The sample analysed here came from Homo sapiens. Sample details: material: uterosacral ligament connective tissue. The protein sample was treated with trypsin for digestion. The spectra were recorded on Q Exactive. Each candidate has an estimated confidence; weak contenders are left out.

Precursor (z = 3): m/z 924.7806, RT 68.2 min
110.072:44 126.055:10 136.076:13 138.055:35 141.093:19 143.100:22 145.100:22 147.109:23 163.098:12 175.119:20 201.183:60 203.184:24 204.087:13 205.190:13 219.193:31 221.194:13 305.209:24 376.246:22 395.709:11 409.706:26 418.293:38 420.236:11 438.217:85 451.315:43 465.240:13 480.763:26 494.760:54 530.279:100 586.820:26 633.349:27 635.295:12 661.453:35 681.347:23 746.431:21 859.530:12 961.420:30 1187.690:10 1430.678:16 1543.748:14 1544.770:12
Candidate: (+304.21)-DNFHGLAIFLDTYPNDETTER (confidence 0.99)
Modifications: an iTRAQ 8-plex tag on the N-terminus; Chemical formula: C116[13C]7H182N31[15N]O41; Calculated monoisotopic mass: 2771.3345 Da; Cleavages seen: 10 of 20; Protein: Vesicular integral-membrane protein VIP36 (LMAN2, Q12907); Species: Homo sapiens; Measured neutral mass: 2771.320 Da; Residues whose order the peaks leave open: N2-F3, F9-Y13, P14-D16, E17-E20
Identified fragments: {"b_7^2": 530.279, "b_5^2": 438.217, "b_6^2": 494.760, "imm H": 110.072, "y_8": 961.420, "b_4^2": 409.706, "b_8^2": 586.820, "whole tag": 305.209, "b_3": 681.347, "y_1": 175.119, "imm Y": 136.076, "y_5": 635.295, "b_1": 420.236}